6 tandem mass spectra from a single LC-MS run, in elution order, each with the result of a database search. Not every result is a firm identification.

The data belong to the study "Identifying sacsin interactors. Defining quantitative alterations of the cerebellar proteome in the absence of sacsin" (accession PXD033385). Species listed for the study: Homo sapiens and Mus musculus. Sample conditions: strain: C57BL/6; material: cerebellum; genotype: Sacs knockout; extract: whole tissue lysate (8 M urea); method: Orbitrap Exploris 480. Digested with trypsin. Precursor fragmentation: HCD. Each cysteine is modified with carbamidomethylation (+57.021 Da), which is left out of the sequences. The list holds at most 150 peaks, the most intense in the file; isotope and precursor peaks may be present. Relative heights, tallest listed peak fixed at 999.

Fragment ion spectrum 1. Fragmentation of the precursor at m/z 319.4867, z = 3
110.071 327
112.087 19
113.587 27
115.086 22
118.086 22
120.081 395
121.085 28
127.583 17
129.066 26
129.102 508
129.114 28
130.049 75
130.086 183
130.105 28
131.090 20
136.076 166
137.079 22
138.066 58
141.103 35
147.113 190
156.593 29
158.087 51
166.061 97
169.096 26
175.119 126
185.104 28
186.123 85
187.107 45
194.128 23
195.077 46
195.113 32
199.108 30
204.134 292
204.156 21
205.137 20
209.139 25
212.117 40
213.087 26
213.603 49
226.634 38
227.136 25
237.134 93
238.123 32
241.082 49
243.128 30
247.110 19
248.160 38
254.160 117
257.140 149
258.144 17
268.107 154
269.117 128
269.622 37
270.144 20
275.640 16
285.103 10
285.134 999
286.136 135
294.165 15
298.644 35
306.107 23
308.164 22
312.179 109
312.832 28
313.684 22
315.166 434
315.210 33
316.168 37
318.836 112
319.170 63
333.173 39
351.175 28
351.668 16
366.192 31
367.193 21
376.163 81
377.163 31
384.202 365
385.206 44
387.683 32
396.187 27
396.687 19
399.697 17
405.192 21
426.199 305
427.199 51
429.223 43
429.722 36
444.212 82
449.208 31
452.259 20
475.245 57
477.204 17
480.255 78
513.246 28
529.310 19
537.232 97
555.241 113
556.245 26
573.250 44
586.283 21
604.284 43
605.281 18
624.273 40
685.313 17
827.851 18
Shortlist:
* FHVEE[-18.0106]EGK - 0.50
* FHVEEE[-18.0106]GK - 0.40
Fragment ions, assuming the first: 110.07 = immonium H | 120.08 = immonium F | 121.09 = immonium F M+1 | 129.10 = y1-H2O | 130.09 = y1-NH3 | 131.09 = y1-NH3 M+1 | 147.11 = y1 | 158.09 = y3-H2O++ | 186.12 = y2-H2O | 187.11 = y2-NH3 | 204.13 = y2 | 205.14 = y2 M+1 | 209.14 = HV-CO internal | 213.09 = EE[-18.0106]-CO internal | 213.60 = y4-H2O++ | 237.13 = HV internal | 241.08 = EE[-18.0106] internal | 257.14 = a2 | 258.14 = a2 M+1 | 285.13 = b2 | 286.14 = b2 M+1 | 315.17 = y3-H2O | 316.17 = y3-H2O M+1 | 333.17 = y3 | 366.19 = b3-H2O | 384.20 = b3 | 385.21 = b3 M+1 | 396.19 = y7-H2O++ | 396.69 = y7-H2O++ M+1 | 405.19 = y7++ | 426.20 = y4-H2O | 427.20 = y4-H2O M+1 | 444.21 = y4 | 513.25 = b4 | 555.24 = y5-H2O | 556.25 = y5-H2O M+1 | 573.25 = y5 | 624.27 = b5

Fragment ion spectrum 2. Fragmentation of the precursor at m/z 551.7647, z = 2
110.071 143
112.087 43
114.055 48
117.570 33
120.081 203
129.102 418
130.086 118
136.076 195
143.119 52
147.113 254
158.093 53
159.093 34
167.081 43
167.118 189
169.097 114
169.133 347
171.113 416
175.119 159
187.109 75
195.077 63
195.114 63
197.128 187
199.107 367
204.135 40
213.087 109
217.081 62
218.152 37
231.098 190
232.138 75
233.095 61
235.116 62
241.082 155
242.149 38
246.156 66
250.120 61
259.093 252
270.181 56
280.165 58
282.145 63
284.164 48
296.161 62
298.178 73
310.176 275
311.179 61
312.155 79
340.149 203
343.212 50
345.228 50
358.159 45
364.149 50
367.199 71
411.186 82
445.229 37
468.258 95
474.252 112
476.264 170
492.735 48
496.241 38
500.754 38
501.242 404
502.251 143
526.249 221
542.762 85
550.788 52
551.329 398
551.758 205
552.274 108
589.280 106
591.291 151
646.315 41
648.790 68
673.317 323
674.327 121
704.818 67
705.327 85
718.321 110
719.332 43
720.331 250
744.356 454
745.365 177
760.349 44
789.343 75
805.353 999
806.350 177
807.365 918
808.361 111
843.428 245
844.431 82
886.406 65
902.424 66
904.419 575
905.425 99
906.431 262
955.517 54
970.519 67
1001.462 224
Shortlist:
* TPVSED[-18.0106]M[+15.9949]LGR - 0.80
* TPVSE[-18.0106]DM[+15.9949]LGR - 0.05
* anything else - 0.15
Fragment ions, assuming the first: 112.09 = immonium R-NH3 | 158.09 = y1-NH3 | 171.11 = a2 | 175.12 = y1 | 199.11 = b2 | 232.14 = y2 | 270.18 = a3 | 280.17 = b3-H2O | 298.18 = b3 | 345.23 = y3 | 367.20 = b4-H2O | 474.25 = y4-H2O | 492.74 = y9-NH3++ | 496.24 = b5-H2O | 501.24 = y9++ | 542.76 = prec-H2O++ | 589.28 = y5 | 718.32 = y6 | 805.35 = y7 | 806.35 = y7 M+1 | 886.41 = y8-H2O | 904.42 = y8 | 905.43 = y8 M+1 | 1001.46 = y9

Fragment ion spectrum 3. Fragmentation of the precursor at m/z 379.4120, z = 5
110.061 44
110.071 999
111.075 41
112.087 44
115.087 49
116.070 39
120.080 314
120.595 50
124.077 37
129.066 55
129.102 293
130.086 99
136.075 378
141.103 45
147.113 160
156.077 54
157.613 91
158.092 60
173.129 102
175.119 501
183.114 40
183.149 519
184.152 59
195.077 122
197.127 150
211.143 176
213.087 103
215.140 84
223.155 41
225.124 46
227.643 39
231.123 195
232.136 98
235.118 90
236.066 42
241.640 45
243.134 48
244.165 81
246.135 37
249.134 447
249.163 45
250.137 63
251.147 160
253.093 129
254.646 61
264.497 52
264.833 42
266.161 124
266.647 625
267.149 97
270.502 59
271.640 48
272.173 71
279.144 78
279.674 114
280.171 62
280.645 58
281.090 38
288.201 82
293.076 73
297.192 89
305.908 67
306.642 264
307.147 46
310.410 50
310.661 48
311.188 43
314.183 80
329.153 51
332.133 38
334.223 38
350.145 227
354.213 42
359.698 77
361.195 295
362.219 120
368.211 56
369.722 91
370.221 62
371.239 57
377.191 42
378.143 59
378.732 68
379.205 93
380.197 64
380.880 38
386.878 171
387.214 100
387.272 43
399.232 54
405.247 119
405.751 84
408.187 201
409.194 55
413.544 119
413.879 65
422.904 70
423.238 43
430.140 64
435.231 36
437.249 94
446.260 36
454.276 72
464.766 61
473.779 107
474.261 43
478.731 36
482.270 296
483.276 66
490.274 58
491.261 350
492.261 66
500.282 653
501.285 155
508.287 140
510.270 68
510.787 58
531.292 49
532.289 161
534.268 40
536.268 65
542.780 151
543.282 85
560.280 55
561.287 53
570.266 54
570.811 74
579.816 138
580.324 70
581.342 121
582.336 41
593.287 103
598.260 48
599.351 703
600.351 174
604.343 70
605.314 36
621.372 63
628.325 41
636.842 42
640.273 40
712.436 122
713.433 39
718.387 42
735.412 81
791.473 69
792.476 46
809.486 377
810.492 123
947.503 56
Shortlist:
* KHLEINPDHPIVET[-18.0106]LR - 0.80
* KHLEINPDHPIVE[-18.0106]TLR - 0.05
Fragment ions, assuming the first: 110.07 = immonium H | 111.08 = immonium H M+1 | 112.09 = immonium R-NH3 | 158.09 = y1-NH3 | 175.12 = y1 | 183.15 = PI-CO internal | 184.15 = PI-CO internal M+1 | 197.13 = T[-18.0106]L internal | 211.14 = PI internal | 213.09 = PD internal | 215.14 = LE-CO internal | 225.12 = LE-H2O internal | 235.12 = HP internal | 241.64 = y4-H2O++ | 243.13 = LE internal | 246.14 = b4-NH3++ | 249.13 = b2-NH3 | 250.14 = b2-NH3 M+1 | 253.09 = DH internal | 254.65 = b4++ | 266.16 = b2 | 288.20 = y2 | 311.19 = b5++ | 350.15 = PDH internal | 354.21 = y3-NH3 | 359.70 = b6-NH3++ | 362.22 = b3-NH3 | 368.21 = b6++ | 371.24 = y3 | 386.88 = y10+++ | 387.21 = y10+++ M+1 | 405.25 = y7++ | 405.75 = y7++ M+1 | 464.77 = y8-H2O++ | 473.78 = y8++ | 482.27 = y4-H2O | 483.28 = y4-H2O M+1 | 490.27 = b4-H2O | 491.26 = b4-NH3 | 492.26 = b4-NH3 M+1 | 500.28 = y4 | 501.29 = y4 M+1 | 508.29 = b4 | 531.29 = y9++ | 534.27 = b9-NH3++ | 542.78 = b9++ | 543.28 = b9++ M+1 | 560.28 = PDHPI internal | 570.81 = y10-H2O++ | 579.82 = y10++ | 581.34 = y5-H2O | 599.35 = y5 | 600.35 = y5 M+1 | 604.34 = b5-NH3 | 621.37 = b5 | 628.33 = y11-NH3++ | 636.84 = y11++ | 712.44 = y6 | 713.43 = y6 M+1 | 718.39 = b6-NH3 | 735.41 = b6 | 791.47 = y7-H2O | 792.48 = y7-H2O M+1 | 809.49 = y7 | 810.49 = y7 M+1 | 947.50 = b8

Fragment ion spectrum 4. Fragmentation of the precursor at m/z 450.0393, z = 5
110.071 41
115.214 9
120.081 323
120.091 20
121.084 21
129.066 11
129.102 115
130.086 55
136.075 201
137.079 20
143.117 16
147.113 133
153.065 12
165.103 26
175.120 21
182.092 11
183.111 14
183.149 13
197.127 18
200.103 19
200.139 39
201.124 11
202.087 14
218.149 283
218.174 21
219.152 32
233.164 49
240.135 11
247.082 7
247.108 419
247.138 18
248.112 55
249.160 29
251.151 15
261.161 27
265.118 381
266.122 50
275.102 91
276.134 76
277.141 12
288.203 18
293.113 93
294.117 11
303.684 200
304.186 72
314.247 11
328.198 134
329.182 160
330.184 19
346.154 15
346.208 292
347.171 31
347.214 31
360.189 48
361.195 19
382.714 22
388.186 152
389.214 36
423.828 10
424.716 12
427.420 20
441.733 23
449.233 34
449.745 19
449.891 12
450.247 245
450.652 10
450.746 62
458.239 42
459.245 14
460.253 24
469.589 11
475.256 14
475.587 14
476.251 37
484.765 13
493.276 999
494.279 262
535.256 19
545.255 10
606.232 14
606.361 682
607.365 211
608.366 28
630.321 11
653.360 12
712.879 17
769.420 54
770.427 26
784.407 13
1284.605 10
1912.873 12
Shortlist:
* HILELEAMLYDALQQEAGAK as its M+3 isotope - 0.85
* anything else - 0.15
Modified residues: none; Formula: C99H159N25O32S; Cleavages seen: 6 of 19
Fragment ions: 110.07 = immonium H | 129.07 = AG internal | 129.10 = y1-H2O | 130.09 = y1-NH3 | 136.08 = immonium Y | 137.08 = immonium Y M+1 | 147.11 = y1 | 200.10 = AGA internal | 200.14 = y2-H2O | 201.12 = y2-NH3 | 218.15 = y2 | 219.15 = y2 M+1 | 251.15 = b2 | 303.68 = b5++ | 304.19 = b5++ M+1 | 328.20 = y4-H2O | 329.18 = y4-NH3 | 330.18 = y4-NH3 M+1 | 346.21 = y4 | 347.21 = y4 M+1 | 493.28 = b4 | 494.28 = b4 M+1 | 606.36 = b5 | 607.37 = b5 M+1 | 608.37 = b5 M+2

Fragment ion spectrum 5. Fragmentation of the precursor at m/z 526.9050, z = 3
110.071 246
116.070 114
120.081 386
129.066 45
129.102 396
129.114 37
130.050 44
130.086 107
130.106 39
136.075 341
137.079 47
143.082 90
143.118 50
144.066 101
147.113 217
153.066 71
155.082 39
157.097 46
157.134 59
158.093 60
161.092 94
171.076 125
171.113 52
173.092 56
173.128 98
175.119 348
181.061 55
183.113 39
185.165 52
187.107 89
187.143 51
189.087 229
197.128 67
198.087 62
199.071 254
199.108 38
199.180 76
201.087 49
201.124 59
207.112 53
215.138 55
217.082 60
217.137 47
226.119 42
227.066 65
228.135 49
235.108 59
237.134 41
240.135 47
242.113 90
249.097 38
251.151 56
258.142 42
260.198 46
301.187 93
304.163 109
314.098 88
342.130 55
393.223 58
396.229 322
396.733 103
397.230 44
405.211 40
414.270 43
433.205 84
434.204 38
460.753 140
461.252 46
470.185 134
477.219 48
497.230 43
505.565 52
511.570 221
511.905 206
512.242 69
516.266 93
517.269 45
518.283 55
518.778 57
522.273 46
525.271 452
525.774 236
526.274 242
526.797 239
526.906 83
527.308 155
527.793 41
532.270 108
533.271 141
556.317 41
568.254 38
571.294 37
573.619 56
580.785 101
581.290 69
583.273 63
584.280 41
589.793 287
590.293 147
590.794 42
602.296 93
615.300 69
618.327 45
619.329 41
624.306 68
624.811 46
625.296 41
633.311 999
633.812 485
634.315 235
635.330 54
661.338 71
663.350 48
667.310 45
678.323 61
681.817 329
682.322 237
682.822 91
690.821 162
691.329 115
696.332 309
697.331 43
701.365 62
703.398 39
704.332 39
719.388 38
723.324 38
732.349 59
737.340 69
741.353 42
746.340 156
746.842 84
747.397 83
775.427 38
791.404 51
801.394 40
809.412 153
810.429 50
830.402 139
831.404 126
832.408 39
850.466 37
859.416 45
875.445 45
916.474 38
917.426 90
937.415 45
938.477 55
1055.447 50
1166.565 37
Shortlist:
* DT[-18.0106]DSEEEIREAFR - 0.45
* D[-18.0106]TDSEEEIREAFR - 0.20
* DTD[-18.0106]SEEEIREAFR - 0.15
* DTDS[-18.0106]EEEIREAFR - 0.05
Fragment ions, assuming the first: 120.08 = immonium F | 129.11 = immonium R | 158.09 = y1-NH3 | 171.08 = a2 | 175.12 = y1 | 181.06 = b2-H2O | 199.07 = b2 | 314.10 = b3 | 393.22 = y3 | 396.23 = y6++ | 396.73 = y6++ M+1 | 397.23 = y6++ M+2 | 460.75 = y7++ | 461.25 = y7++ M+1 | 516.27 = y8-H2O++ | 522.27 = y4 | 525.27 = y8++ | 525.77 = y8++ M+1 | 526.27 = y8++ M+2 | 526.91 = prec+++ | 580.79 = y9-H2O++ | 581.29 = y9-H2O++ M+1 | 589.79 = y9++ | 590.29 = y9++ M+1 | 590.79 = y9++ M+2 | 624.31 = y10-H2O++ | 624.81 = y10-H2O++ M+1 | 633.31 = y10++ | 633.81 = y10++ M+1 | 634.32 = y10++ M+2 | 661.34 = y5-NH3 | 681.82 = y11-H2O++ | 682.32 = y11-H2O++ M+1 | 682.82 = y11-H2O++ M+2 | 690.82 = y11++ | 732.35 = y12++

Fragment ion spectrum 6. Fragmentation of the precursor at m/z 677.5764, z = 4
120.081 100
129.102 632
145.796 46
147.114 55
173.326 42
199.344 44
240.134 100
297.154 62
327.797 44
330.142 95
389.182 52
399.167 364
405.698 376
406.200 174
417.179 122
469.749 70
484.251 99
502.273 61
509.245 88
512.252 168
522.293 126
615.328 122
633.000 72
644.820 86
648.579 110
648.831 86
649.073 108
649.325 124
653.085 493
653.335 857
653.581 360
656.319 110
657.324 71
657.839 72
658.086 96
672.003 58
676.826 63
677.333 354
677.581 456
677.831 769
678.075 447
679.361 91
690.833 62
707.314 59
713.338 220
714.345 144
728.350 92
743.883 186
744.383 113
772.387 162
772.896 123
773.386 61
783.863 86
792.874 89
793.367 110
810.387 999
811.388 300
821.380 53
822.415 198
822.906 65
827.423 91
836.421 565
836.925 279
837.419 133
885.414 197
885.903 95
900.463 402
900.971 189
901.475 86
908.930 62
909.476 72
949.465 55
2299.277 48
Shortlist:
* GRGLS[+79.9663]LSRFSWGAEGQKPGFGYGGR - 0.40
* GRGLSLS[+79.9663]RFSWGAEGQKPGFGYGGR - 0.25
* GRGLSLSRFS[+79.9663]WGAEGQKPGFGYGGR - 0.20
* anything else - 0.15
Fragment ions, assuming the first: 120.08 = immonium F | 405.70 = y8++ | 406.20 = y8++ M+1 | 469.75 = y9++ | 509.25 = y5 | 522.29 = b10-H3PO4++ | 615.33 = b11-H3PO4++ | 653.09 = prec-H3PO4++++ | 653.34 = y13-H2O++ | 656.32 = y6 | 657.32 = y6 M+1 | 677.58 = prec++++ | 677.83 = prec++++ M+1 | 678.08 = prec++++ M+2 | 679.36 = b13-H3PO4++ | 690.83 = y14++ | 713.34 = y7 | 714.35 = y7 M+1 | 728.35 = b13++ | 743.88 = b14-H3PO4++ | 744.38 = b14-H3PO4++ M+1 | 772.39 = b15-H3PO4++ | 783.86 = y15++ | 792.87 = b14++ | 793.37 = y8-NH3 | 810.39 = y8 | 811.39 = y8 M+1 | 821.38 = b15++ | 836.42 = b16-H3PO4++ | 836.93 = b16-H3PO4++ M+1 | 885.41 = b16++ | 900.46 = b17-H3PO4++ | 900.97 = b17-H3PO4++ M+1 | 901.48 = b17-H3PO4++ M+2 | 949.47 = b17++